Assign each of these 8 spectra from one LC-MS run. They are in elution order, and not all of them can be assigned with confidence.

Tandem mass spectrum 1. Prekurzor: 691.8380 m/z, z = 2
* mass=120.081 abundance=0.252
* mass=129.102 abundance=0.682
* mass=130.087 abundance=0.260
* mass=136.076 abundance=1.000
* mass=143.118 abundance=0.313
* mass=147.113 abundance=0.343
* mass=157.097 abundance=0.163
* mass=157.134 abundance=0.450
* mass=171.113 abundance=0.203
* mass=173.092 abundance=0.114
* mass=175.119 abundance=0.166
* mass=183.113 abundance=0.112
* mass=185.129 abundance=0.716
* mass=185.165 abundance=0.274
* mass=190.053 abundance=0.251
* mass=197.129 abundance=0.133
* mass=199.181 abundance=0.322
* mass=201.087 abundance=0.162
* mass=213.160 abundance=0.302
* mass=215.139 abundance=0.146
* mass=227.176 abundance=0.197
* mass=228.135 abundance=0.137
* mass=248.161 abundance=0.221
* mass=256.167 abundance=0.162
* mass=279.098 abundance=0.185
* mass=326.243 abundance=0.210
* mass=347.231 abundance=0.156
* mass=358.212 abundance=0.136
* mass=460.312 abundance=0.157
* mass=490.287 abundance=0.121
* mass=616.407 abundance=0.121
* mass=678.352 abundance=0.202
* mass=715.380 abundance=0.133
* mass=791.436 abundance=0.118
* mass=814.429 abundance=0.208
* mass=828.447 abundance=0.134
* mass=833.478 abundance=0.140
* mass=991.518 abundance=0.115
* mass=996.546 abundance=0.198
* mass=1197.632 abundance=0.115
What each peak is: y1 +K 147.113, y4 +GGP 358.212, y8 828.447, b2 +YD 279.098, y1-H2O 129.102, y1-NH3 130.087, imm Y 136.076
Proposed peptides:
1. YDYLIEEVGGPK, weak

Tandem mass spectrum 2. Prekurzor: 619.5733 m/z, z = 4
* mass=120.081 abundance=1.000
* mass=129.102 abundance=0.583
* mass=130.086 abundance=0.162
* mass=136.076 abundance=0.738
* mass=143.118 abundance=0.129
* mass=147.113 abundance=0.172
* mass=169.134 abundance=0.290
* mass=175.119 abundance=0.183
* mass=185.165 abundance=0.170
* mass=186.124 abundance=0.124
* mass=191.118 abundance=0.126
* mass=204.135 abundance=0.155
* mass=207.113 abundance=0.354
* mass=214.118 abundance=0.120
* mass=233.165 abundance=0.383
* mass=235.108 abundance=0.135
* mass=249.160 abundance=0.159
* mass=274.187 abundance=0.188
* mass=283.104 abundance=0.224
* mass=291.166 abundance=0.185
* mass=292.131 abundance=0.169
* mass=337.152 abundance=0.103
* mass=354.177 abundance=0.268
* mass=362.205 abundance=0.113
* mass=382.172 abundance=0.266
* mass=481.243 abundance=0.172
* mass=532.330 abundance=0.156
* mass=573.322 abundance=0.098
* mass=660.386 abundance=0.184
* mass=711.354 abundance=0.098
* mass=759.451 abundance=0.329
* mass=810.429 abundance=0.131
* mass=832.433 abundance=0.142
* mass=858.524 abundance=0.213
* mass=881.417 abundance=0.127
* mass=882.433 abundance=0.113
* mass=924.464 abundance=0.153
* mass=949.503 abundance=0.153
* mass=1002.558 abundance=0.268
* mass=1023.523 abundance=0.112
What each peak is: y1 +K 147.113, y2 +G 204.135, y3 +S 291.166, y4 +A 362.205, y8 881.417, y17(2+) 832.433, b8 711.354, b9 +V 810.429, b11 +GG 924.464, b12 +V 1023.523, y1-H2O 129.102, y1-NH3 130.086, y2-H2O 186.124, a2 233.165, internal VGG 214.118, imm F 120.081
Proposed peptides:
1. FIGGHGAAVGGVIVDGGKFDWAASGK picked at isotope +2, strong

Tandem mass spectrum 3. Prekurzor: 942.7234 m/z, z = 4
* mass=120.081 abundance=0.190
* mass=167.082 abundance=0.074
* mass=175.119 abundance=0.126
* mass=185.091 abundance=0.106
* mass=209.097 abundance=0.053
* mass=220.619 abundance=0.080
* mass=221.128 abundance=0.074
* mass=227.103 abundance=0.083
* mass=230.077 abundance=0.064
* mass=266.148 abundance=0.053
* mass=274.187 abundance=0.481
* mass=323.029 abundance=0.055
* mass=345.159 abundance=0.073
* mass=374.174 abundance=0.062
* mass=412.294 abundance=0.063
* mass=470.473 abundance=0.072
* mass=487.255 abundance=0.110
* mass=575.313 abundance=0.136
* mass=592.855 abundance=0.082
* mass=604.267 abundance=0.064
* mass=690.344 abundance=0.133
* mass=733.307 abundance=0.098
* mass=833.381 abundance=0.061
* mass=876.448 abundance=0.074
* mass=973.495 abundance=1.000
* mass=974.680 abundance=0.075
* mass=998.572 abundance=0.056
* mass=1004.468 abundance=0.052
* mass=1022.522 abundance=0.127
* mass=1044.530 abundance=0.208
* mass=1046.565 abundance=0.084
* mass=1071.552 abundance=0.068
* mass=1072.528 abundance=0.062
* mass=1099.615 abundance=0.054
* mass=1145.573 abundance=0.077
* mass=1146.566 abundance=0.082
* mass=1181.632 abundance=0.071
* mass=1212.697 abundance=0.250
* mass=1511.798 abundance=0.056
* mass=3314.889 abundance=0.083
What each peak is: y1 +R 175.119, y2 +V 274.187, y5 +SVD 575.313, y6 +D 690.344, y8 +SV 876.448, y9 +P 973.495, y9(2+) 487.255, y10 +A 1044.530, y11 +T 1145.573, b4 412.294, b10 998.572, b11 +T 1099.615, b12 +I 1212.697, b19(2+) 1022.522, internal PS-H2O 167.082, internal PS 185.091, internal PE 227.103, internal ND 230.077, internal PEF 374.174, internal PEFTEE 733.307, imm F 120.081, y11+i 1146.566
Proposed peptides:
1. KGILNADKASTIPEFTEEVTFNDTTAPSVDSVDVR picked at isotope +1, strong

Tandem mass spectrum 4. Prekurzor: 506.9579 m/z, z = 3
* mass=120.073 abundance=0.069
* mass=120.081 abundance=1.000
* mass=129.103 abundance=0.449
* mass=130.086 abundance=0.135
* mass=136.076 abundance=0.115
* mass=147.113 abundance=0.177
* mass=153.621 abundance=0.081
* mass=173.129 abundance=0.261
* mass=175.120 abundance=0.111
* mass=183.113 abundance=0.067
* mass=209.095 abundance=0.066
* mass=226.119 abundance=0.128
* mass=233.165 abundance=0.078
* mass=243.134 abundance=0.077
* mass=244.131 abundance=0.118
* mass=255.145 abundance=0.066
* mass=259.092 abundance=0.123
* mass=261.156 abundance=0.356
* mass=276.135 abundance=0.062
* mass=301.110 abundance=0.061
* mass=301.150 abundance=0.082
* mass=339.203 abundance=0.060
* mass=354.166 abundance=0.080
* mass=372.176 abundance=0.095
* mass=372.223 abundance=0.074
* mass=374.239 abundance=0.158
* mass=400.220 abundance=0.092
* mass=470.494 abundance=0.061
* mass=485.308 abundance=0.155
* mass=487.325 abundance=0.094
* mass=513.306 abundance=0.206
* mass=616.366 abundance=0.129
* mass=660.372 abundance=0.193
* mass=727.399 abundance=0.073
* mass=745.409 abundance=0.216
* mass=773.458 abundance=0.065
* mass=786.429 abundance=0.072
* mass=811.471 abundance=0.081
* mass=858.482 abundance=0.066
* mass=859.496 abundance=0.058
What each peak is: y1 +K 147.113, y2 +N 261.156, y3 +L 374.239, y4 +L 487.325, y5 +E 616.366, y6 +E 745.409, y7 +L 858.482, b3 +KGD 301.150, b4 +V 400.220, b5 +I 513.306, b6 +F 660.372, b7 +L 773.458, y1-H2O 129.103, y1-NH3 130.086, y2-NH3 244.131, y6-H2O 727.399, a4 372.223, a5 485.308, internal LE 243.134, internal EE 259.092, internal LEE-H2O 354.166, internal LEE 372.176, imm F 120.081
Proposed peptides:
1. KGDVIFLEELLNK picked at isotope +1, very strong

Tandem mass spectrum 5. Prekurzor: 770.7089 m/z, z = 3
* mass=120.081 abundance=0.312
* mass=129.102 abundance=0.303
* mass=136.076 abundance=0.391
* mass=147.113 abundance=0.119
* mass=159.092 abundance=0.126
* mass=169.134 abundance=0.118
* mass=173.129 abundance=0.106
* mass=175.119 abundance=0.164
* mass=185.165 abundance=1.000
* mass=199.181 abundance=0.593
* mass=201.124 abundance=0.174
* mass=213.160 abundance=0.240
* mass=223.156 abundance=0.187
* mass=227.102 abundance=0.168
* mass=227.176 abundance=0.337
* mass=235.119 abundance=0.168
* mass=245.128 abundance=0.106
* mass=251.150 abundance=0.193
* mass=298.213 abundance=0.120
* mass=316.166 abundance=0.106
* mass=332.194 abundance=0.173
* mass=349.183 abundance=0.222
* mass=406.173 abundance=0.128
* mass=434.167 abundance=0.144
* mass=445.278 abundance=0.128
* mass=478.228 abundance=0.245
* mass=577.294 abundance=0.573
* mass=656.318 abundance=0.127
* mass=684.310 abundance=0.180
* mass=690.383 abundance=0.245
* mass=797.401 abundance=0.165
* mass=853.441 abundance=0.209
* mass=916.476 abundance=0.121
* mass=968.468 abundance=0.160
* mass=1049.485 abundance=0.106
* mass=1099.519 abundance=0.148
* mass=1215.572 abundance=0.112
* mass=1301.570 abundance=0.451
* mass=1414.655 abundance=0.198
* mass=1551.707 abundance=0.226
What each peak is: y1 +R 175.119, y3 +SS 349.183, y4 +E 478.228, y5 +V 577.294, y6 +I 690.383, y7 +Y 853.441, y8 +D 968.468, y9 +M 1099.519, y11 +SD 1301.570, y12 +I 1414.655, y13 +H 1551.707, y18(2+) 1049.485, b2 +VL 213.160, y2-NH3 245.128, a2 185.165, internal IS-CO 173.129, internal IS 201.124, internal IH-CO 223.156, internal IH 251.150, internal GDNF 434.167, imm F 120.081, imm Y 136.076
Proposed peptides:
1. VLGDNFIHISDMDYIVESSR, very strong

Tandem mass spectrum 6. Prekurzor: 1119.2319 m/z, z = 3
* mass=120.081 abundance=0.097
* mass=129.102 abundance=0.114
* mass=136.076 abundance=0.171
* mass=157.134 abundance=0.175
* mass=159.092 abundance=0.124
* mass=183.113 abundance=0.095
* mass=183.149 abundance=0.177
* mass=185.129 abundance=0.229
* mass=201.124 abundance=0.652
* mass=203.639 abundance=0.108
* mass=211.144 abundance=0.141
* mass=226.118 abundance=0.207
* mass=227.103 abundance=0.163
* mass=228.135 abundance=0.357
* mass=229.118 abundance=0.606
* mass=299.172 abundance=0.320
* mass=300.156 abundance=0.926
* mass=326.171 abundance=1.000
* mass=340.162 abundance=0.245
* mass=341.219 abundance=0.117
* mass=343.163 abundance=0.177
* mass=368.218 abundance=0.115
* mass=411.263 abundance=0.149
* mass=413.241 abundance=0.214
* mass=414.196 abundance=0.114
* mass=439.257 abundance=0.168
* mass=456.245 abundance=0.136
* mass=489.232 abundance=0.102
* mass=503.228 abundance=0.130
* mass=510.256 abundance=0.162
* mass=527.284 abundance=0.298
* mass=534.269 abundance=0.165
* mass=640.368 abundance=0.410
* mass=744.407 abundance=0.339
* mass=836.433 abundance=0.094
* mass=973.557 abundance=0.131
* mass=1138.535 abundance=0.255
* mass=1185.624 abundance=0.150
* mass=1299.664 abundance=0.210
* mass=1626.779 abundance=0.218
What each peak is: y4 534.269, y6 +PL 744.407, y8 +KT 973.557, y10 +PD 1185.624, y11 +N 1299.664, y14 +PDD 1626.779, y19(2+) 1138.535, b2 +DI 229.118, b3 +A 300.156, b4 +L 413.241, b5 +N 527.284, b6 +L 640.368, y1-H2O 129.102, b5-NH3 510.256, a2 201.124, internal IA-CO 157.134, internal LP-CO 183.149, internal IA 185.129, internal LP 211.144, internal PQ 226.118, internal LN 228.135, internal ALN 299.172, internal PID 326.171, internal PQN 340.162, internal LNL 341.219, internal LPID 439.257, internal PQNY 503.228, imm F 120.081, imm Y 136.076, imm W 159.092
Proposed peptides:
1. DIALNLPIDIPQNYFPDDNPDKTPLSNWK picked at isotope +2, strong

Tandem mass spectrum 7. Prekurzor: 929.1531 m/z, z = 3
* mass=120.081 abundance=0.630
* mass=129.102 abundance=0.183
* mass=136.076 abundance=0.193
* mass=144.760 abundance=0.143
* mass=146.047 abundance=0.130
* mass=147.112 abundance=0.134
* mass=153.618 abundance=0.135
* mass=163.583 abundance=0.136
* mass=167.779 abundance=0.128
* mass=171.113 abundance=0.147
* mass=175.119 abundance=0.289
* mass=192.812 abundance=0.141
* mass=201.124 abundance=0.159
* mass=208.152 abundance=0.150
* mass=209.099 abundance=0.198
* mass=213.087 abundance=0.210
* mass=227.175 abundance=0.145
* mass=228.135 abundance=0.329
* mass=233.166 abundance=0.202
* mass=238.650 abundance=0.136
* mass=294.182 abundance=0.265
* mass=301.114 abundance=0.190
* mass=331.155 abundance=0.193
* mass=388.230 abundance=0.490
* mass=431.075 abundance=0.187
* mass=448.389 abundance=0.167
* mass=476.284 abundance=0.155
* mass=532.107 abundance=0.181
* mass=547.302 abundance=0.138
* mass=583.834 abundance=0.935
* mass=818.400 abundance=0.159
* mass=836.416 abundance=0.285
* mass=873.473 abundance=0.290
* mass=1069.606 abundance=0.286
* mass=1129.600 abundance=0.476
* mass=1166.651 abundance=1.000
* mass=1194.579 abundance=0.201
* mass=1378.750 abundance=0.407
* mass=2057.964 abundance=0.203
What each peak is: y1 +R 175.119, y4 +GVG 388.230, y9 873.473, y11 +PV 1069.606, y12 +P 1166.651, y12(2+) 583.834, y14 +PD 1378.750, b2 +IN 228.135, b10 1194.579, internal VA 171.113, internal SI 201.124, internal PD 213.087, internal PPV 294.182, imm F 120.081, imm Y 136.076
Proposed peptides:
1. INVDYEIFAEIVPDPPVSIVADGVGR picked at isotope +1, strong

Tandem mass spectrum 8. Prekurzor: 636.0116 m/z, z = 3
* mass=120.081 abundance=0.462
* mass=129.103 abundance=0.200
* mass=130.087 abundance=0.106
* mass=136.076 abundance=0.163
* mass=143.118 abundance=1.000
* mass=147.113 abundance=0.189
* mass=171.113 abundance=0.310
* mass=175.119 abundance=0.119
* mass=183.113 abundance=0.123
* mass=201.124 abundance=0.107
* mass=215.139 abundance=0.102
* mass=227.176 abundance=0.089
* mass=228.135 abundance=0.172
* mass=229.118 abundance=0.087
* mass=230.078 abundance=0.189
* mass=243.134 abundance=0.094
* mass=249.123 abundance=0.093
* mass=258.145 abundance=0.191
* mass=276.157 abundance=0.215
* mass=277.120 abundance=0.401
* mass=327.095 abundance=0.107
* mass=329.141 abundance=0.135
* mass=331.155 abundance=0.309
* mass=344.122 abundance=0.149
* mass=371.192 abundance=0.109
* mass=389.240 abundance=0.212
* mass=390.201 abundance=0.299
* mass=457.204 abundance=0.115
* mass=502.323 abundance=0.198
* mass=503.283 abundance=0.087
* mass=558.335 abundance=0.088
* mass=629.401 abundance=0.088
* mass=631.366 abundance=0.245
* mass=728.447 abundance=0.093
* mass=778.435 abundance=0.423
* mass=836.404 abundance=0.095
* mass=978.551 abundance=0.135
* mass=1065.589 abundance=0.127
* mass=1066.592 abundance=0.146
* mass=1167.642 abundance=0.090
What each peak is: y1 +K 147.113, y2 +E 276.157, y3 +L 389.240, y4 +L 502.323, y5 +E 631.366, y6 +F 778.435, y8 +SL 978.551, y9 +S 1065.589, b2 +GI 171.113, y1-H2O 129.103, y1-NH3 130.087, y2-H2O 258.145, a2 143.118, internal SL-H2O 183.113, internal SL 201.124, internal IT 215.139, internal IL 227.176, internal LN 228.135, internal N[Deamidated]I 229.118, internal NN[Deamidated] 230.078, internal EL 243.134, internal FE-CO 249.123, internal FE 277.120, internal NNN[Deamidated] 344.122, internal LFE 390.201, internal LNNN[Deamidated] 457.204, imm F 120.081, y9+i 1066.592
Proposed peptides:
1. GILNNN[Deamidated]ITSSLFELLEK, very weak
2. GILNN[Deamidated]NITSSLFELLEK, very weak
3. GILN[Deamidated]NNITSSLFELLEK, very weak

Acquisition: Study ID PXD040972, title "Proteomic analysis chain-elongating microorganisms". Sample details: organism: Clostridium kluyveri-dominated enrichment culture; material: cell pellet; medium: mineral medium. The sample was digested using trypsin. The mass spectrometer used was Q Exactive, with HCD as the fragmentation method.